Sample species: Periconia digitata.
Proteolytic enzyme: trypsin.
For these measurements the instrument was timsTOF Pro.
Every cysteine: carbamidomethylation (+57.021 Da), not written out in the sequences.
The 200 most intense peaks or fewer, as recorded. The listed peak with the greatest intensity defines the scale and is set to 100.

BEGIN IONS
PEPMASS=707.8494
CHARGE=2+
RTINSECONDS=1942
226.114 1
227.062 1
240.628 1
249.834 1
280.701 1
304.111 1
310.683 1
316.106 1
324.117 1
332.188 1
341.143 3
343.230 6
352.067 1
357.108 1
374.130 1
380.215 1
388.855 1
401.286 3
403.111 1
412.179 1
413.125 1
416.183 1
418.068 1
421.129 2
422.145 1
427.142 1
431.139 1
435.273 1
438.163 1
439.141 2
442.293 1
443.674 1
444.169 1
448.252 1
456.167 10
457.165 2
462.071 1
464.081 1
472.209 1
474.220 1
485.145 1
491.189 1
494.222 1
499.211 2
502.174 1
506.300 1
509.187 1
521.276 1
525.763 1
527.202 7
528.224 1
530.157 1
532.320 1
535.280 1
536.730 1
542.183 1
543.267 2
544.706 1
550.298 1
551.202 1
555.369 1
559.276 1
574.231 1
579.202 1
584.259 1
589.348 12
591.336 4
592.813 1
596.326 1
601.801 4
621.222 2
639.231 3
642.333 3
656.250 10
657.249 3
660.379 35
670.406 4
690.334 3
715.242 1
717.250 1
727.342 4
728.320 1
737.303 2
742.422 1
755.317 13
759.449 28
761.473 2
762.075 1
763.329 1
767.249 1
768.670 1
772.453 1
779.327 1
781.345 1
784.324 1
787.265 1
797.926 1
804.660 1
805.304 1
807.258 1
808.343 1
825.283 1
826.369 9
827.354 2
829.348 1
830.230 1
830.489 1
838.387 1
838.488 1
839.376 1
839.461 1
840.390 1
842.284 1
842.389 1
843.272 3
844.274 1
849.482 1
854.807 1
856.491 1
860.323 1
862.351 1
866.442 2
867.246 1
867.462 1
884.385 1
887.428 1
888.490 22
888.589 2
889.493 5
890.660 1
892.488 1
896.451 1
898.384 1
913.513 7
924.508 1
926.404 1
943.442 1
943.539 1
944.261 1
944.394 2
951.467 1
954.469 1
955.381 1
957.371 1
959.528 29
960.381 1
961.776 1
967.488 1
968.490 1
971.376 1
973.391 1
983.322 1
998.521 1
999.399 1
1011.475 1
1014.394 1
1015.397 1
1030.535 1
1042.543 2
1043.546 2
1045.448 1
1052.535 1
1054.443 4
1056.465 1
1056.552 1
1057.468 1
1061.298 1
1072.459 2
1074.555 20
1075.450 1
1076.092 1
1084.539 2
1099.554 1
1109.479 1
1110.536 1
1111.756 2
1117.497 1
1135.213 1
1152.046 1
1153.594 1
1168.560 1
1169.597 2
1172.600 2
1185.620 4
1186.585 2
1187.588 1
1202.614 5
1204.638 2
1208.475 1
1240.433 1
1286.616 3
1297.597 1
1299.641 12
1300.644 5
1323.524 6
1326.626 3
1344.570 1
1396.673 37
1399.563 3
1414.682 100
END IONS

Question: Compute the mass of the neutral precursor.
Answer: The expression (m/z − 1.00728) × 2 evaluates to 1413.684 Da.

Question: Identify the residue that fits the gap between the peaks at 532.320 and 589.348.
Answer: Observed 57.028, residue mass 57.021, matched to glycine (G).

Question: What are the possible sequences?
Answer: DPQDAEVAGMLIR
Estimated confidence: 0.99

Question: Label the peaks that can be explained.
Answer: b3-NH3 at 324.117 | b3 at 341.143 | y3 at 401.286 | internal-PQDA at 412.179 | b4-H2O at 438.163 | b4-NH3 at 439.141 | internal-QDAE at 444.169 | b4 at 456.167 | a5 at 499.211 | b5 at 527.202 | y4 at 532.320 | y5 at 589.348 | y11-H2O(2+) at 592.813 | y11(2+) at 601.801 | b6-NH3 at 639.231 | b6 at 656.250 | b6+i at 657.249 | y6 at 660.379 | b7-H2O at 737.303 | y7-NH3 at 742.422 | b7 at 755.317 | y7 at 759.449 | b8-H2O at 808.343 | y8 at 888.490 | y8+i at 889.493 | y9 at 959.528 | y10-H2O at 1056.552 | y10 at 1074.555 | b11-H2O at 1109.479 | y11 at 1202.614 | prec at 1414.682

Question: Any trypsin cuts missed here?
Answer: No, none.

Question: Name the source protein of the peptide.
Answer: Ubiquitin-conjugating enzyme E2 1 (PDIGIT_LOCUS6433, A0A9W4XLY6), residues 198 to 210.